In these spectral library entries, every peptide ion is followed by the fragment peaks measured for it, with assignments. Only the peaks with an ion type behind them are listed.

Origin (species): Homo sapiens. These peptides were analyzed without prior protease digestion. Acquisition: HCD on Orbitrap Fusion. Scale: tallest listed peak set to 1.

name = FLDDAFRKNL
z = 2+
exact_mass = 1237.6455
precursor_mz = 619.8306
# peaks
1091.586 0.093 <y(9)+>
978.499 0.744 <y(8)+>
961.475 0.081 <y(8)-NH3+>
865.416 0.136 <b(7)+>
863.472 0.223 <y(7)+>
748.446 0.257 <y(6)+>
677.409 0.110 <y(5)+>
554.283 0.067 <b(9)++>
546.297 0.174 <y(9)++>
530.341 0.055 <y(4)+>
489.755 0.125 <y(8)++>
302.099 0.055 <DDA internal>
261.160 0.121 <b(2)+>
233.165 0.510 <a(2)+>
229.118 0.063 <y(2)-NH3+>
120.081 1.000 <imm(F)>
86.096 0.357 <imm(L/I)>
ID confidence: 99%

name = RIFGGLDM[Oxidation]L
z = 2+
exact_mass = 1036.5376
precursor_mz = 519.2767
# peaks
906.443 0.308 <b(8)+>
759.415 0.644 <b(7)+>
644.388 0.226 <b(6)+>
616.394 0.169 <a(6)+>
531.305 0.178 <b(5)+>
510.270 0.154 <prec-H2O++>
487.278 0.367 <prec-CH4SO++>
453.729 0.273 <b(8)++>
279.138 0.110 <y(2)+>
215.139 0.089 <y(2)-CH4SO+>
132.102 0.228 <y(1)+>
120.081 0.249 <imm(F)>
86.096 1.000 <imm(L/I)>
ID confidence: 99%

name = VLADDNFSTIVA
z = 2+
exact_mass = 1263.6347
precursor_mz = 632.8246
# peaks
1076.526 1.000 <b(10)+>
1058.515 0.385 <b(10)-H2O+>
963.442 0.379 <b(9)+>
945.432 0.343 <b(9)-H2O+>
844.383 0.065 <b(8)-H2O+>
775.362 0.174 <b(7)+>
758.336 0.077 <b(7)-NH3+>
628.293 0.109 <b(6)+>
623.821 0.058 <prec-H2O++>
611.268 0.066 <b(6)-NH3+>
492.173 0.055 <DDNF internal>
416.142 0.058 <ADDN internal>
377.146 0.062 <DNF internal>
345.105 0.072 <DDN internal>
284.197 0.059 <b(3)+>
230.077 0.065 <DN internal>
213.160 0.488 <b(2)+>
189.123 0.859 <y(2)+>
185.165 0.525 <a(2)+>
120.081 0.173 <imm(F)>
ID confidence: 99%